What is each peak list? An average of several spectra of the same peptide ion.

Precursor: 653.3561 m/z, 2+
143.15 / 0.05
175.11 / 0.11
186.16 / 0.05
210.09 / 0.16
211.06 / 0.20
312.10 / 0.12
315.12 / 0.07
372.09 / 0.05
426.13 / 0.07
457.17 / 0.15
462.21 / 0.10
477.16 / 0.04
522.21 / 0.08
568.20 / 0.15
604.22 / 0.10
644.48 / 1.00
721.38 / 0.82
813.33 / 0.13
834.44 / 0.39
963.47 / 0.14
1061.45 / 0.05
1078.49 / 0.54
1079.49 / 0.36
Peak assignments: 721.38 is y(6); 834.44 is y(7) +I; 963.47 is y(8) +E; 1078.49 is y(9) +D; 457.17 is y(4)-H2O; 1061.45 is y(9)-NH3; 210.09 is b(2)-H2O; 211.06 is b(2)-NH3; 568.20 is b(5)-NH3; 813.33 is b(7)-H2O; 315.12 is a(3); 644.48 is precursor-H2O++; 1079.49 is y(9) iso1
Best match: QVDEIFVQSIK
Certainty: highly likely, 90%
Calculated mass: 1304.6976 Da
Explained intensity: 84%
Bond coverage: 4 of 10
Residues the ladder does not order: Q1-V2, F6-K11

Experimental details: Species sampled: Zea mays. Fragmentation = HCD. Fragment tolerance: 0.5 m/z.